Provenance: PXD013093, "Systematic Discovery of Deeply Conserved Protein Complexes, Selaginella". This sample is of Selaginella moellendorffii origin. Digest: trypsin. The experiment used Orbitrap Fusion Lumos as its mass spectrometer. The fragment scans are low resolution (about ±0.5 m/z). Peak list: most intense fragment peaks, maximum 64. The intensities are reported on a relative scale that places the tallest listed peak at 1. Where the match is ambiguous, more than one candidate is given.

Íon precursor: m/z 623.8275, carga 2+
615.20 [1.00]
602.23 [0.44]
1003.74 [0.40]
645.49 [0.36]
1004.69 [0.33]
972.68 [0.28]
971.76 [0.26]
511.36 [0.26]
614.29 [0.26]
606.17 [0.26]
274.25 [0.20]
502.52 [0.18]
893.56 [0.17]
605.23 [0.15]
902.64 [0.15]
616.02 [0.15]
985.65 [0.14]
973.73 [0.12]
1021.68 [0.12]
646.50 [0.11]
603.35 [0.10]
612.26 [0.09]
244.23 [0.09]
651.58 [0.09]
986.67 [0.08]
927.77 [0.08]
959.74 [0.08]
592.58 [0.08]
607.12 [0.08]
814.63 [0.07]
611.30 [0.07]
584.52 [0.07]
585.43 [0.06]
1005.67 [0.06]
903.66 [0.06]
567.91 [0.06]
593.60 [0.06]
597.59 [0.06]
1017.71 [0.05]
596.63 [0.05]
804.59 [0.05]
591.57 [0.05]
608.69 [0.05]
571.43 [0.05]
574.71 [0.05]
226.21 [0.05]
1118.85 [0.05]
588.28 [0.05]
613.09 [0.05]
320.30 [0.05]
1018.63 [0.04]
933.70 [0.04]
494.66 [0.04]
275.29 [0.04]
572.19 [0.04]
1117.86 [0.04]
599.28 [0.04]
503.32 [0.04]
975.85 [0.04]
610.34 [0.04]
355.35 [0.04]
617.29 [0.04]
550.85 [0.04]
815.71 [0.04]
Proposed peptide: YRIPDQETPK
Confidence: very likely
Modifications: none
Molecular formula: C55H87N15O18
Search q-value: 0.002
Stretches of unproven order: Y1-R2, P4-D5, Q6-E7, P9-K10
Labelled peaks:
615.20 [1.00] <precursor-H2O++>
602.23 [0.44] <y5>
1003.74 [0.40] <b8>
645.49 [0.36] <b5>
1004.69 [0.33] <n/a>
972.68 [0.28] <n/a>
971.76 [0.26] <n/a>
511.36 [0.26] <n/a>
614.29 [0.26] <n/a>
606.17 [0.26] <n/a>
274.25 [0.20] <n/a>
502.52 [0.18] <a4 or b8++>
893.56 [0.17] <n/a>
605.23 [0.15] <n/a>
902.64 [0.15] <b7>
616.02 [0.15] <n/a>
985.65 [0.14] <b8-H2O>
973.73 [0.12] <n/a>
1021.68 [0.12] <n/a>
646.50 [0.11] <b5 iso1>
603.35 [0.10] <y5 iso1>
612.26 [0.09] <n/a>
244.23 [0.09] <y2>
651.58 [0.09] <n/a>
986.67 [0.08] <n/a>
927.77 [0.08] <y8>
959.74 [0.08] <n/a>
592.58 [0.08] <n/a>
607.12 [0.08] <n/a>
814.63 [0.07] <y7>
611.30 [0.07] <n/a>
584.52 [0.07] <y5-H2O>
585.43 [0.06] <n/a>
1005.67 [0.06] <n/a>
903.66 [0.06] <b7 iso1>
567.91 [0.06] <n/a>
593.60 [0.06] <n/a>
597.59 [0.06] <n/a>
1017.71 [0.05] <n/a>
596.63 [0.05] <n/a>
804.59 [0.05] <n/a>
591.57 [0.05] <n/a>
608.69 [0.05] <n/a>
571.43 [0.05] <n/a>
574.71 [0.05] <n/a>
226.21 [0.05] <y2-H2O>
1118.85 [0.05] <n/a>
588.28 [0.05] <n/a>
613.09 [0.05] <n/a>
320.30 [0.05] <b2>
1018.63 [0.04] <n/a>
933.70 [0.04] <n/a>
494.66 [0.04] <n/a>
275.29 [0.04] <n/a>
572.19 [0.04] <n/a>
1117.86 [0.04] <n/a>
599.28 [0.04] <n/a>
503.32 [0.04] <n/a>
975.85 [0.04] <n/a>
610.34 [0.04] <n/a>
355.35 [0.04] <n/a>
617.29 [0.04] <n/a>
550.85 [0.04] <n/a>
815.71 [0.04] <y7 iso1>